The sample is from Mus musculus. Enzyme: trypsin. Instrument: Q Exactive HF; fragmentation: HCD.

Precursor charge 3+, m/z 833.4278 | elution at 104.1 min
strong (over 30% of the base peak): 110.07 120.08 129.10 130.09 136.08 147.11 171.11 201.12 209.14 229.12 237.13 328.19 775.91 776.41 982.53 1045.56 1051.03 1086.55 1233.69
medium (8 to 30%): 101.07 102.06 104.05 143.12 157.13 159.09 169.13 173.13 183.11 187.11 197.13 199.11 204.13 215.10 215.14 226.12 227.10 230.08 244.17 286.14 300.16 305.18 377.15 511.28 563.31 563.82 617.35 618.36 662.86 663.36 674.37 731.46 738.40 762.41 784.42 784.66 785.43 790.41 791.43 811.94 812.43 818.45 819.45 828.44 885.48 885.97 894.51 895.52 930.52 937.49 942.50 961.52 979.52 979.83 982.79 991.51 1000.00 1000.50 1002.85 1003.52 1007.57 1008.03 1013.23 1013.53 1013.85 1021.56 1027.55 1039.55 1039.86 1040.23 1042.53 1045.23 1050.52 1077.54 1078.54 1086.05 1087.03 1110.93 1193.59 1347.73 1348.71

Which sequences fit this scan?
LDVATDNFFQNPELYIRESVK, firm, 99%

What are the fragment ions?
147.11: y1, 618.36: y5, 894.51: y7, 1233.69: y10, 617.35: y10 2+, 1347.73: y11, 674.37: y11 2+, 738.40: y12 2+, 811.94: y13 2+, 885.48: y14 2+, 942.50: y15 2+, 1000.00: y16 2+, 1050.52: y17 2+, 1086.05: y18 2+, 229.12: b2, 328.19: b3, 129.10: y1-H2O, 130.09: y1-NH3, 1077.54: y18-NH3 2+, 201.12: a2, 286.14: int. DVA, 377.15: int. DNF, 101.07: Q immonium, 102.06: E immonium, 120.08: F immonium, 136.08: Y immonium, 812.43: y13 2+ 13C, 1000.50: y16 2+ 13C, 1051.03: y17 2+ 13C, 1086.55: y18 2+ 13C